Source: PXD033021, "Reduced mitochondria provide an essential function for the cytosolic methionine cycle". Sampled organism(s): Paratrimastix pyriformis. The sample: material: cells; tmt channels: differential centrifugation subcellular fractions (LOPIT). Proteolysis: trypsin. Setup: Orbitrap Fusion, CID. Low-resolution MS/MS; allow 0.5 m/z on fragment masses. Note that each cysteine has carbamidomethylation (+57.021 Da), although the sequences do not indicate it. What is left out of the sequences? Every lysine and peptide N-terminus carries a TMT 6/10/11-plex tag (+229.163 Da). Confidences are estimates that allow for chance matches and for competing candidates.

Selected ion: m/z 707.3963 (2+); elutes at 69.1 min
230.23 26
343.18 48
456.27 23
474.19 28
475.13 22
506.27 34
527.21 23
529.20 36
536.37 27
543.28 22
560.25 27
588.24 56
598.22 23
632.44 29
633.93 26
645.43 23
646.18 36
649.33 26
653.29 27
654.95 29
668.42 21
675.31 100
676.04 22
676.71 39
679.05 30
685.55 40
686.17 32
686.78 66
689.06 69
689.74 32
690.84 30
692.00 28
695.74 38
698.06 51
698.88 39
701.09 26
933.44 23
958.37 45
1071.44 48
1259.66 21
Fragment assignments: 343.18 is y3 or b1 | 456.27 is b2 | 527.21 is b3 | 536.37 is y11++ | 598.22 is b4 | 698.06 is precursor-H2O++ | 958.37 is y10 | 1071.44 is y11
Putative IDs: {"LLAAGCAQGAPR": "99%"}
Calculated mass: 1412.7761 Da
Intensity explained: 21%
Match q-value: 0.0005
Order not fixed by the main ion series: G5-R12